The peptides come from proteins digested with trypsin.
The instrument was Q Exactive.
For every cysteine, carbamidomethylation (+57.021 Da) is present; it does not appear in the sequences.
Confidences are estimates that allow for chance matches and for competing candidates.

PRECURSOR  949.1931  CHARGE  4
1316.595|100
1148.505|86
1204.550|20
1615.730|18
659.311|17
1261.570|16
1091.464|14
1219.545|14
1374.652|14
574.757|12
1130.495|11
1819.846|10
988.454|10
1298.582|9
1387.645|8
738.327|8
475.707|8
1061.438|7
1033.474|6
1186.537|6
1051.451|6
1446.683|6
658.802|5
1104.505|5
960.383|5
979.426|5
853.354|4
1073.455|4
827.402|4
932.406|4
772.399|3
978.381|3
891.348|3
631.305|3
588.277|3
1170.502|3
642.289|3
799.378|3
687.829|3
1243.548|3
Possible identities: {"DKEECTQSLIGLATCLPYVGGNAPAPTPDCCTGLK": "90%"}
Chemical formula: C159H257N43O56S4 | Mass error: -0.9 ppm | Cleavages seen: 15 of 34 | Neutral mass: 3792.743 Da | Order taken from the database: D1-Q7, A13-L16, P17-V19, G20-A23, C30-K35
Fragment assignments:
738.33: y6
853.35: y7
475.71: y8++
1051.45: y9
1148.51: y10
574.76: y10++
1219.55: y11
1316.60: y12
658.80: y12++
1615.73: y16
891.35: b7
978.38: b8
1091.46: b9
1204.55: b10
1261.57: b11
1374.65: b12
687.83: b12++
1819.85: b16
1130.50: y10-H2O
1298.58: y12-H2O
1073.46: b9-H2O
1186.54: b10-H2O
588.28: PYVGGN internal